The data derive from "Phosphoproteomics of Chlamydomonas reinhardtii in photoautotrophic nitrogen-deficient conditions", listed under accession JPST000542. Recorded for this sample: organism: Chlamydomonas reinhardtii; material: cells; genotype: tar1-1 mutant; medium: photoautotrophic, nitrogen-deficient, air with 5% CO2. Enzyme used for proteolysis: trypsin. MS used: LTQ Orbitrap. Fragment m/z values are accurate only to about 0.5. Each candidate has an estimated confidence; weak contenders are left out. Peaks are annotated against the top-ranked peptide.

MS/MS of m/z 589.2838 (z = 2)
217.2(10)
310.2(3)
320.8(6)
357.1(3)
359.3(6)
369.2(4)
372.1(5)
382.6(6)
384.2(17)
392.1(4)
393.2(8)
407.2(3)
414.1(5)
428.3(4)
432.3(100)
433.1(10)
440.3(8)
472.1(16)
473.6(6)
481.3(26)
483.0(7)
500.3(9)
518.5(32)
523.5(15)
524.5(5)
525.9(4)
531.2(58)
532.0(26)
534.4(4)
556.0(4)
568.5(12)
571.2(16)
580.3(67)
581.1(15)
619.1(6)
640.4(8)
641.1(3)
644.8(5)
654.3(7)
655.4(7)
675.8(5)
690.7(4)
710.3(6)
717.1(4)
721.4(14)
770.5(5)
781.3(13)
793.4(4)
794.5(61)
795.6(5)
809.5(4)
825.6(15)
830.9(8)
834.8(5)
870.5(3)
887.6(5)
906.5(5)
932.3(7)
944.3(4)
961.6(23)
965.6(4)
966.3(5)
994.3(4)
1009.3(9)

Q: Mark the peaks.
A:
y(3) +LAR	359.3
y(6) +PAL	640.4
y(8) +PG	794.5
y(9) +S[+79.9663]	961.6
b(2) +DT	217.2
b(3) +S[+79.9663]	384.2
y(9)-H3PO4^2	432.3
b(5)-H3PO4	440.3
b(8)-H3PO4	721.4
b(4) or y(9)^2	481.3
p-H2O^2	580.3
y(8) 13C	795.6

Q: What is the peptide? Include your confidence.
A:
1. DTS[+79.9663]PGPALLAR | very high, 99%

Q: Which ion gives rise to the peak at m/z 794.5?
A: The annotation at m/z 794.5 is y(8), which stands for the last 8 residues (PGPALLAR), charge 1+.